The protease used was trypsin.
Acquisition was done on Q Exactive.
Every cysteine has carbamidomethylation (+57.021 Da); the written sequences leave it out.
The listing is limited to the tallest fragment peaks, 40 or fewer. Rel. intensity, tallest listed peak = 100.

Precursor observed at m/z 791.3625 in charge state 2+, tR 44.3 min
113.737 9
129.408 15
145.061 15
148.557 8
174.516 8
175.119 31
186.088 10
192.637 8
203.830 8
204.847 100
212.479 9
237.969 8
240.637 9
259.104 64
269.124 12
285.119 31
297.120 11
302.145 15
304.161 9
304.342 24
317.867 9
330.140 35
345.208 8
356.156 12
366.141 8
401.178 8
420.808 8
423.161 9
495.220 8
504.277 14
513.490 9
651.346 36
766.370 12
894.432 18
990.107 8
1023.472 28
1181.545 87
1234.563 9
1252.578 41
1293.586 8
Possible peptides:
1. SGNAAGTEQDFTVER	99%
Mods: none | Formula: C64H100N20O27 | Precursor mass error: +2.4 ppm | Explained intensity: 56% | Cleavages seen: 11 of 14 | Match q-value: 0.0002 | Measured neutral mass: 1580.710 Da | Stretches of unproven order: S1-G2, G6-T7, T12-V13
Labelled peaks: y10+ 1181.55 | b3+ 259.10 | y11+ 1252.58 | y5+ 651.35 | b4+ 330.14 | y1+ 175.12 | y8+ 1023.47 | y7+ 894.43 | a4+ 302.15 | b2+ 145.06 | y4+ 504.28 | y6+ 766.37 | int(NA) 186.09 | y2+ 304.16 | y11-H2O+ 1234.56 | b5+ 401.18